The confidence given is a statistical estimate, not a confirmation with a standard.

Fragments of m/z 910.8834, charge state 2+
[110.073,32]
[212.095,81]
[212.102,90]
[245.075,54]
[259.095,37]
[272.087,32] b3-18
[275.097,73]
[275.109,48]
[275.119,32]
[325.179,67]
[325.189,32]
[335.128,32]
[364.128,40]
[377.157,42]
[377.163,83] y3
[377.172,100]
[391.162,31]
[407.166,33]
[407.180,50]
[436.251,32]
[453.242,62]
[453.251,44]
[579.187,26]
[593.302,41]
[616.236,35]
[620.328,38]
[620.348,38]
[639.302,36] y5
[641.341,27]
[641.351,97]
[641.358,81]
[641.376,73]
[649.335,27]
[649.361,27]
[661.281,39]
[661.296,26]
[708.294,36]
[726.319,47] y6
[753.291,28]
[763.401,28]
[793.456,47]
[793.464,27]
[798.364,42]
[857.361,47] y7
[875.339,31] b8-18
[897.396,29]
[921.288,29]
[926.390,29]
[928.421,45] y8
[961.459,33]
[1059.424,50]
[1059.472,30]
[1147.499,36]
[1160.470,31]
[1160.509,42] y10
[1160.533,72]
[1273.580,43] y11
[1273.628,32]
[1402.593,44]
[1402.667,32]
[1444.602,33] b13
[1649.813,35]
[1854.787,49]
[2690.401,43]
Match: SSDEELTMAMSYVKDD
Match probability: 90%
Runners-up: none in contention
Source protein: Sequestosome-1 (SQSTM1, Q13501)
Protein's organism: Homo sapiens
Observed mass: 1819.752 Da

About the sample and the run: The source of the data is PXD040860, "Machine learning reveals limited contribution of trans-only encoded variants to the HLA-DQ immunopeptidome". Organism of origin: Homo sapiens. The spectra come from peptides that were not subjected to protease digestion. Spectra from TripleTOF 5600.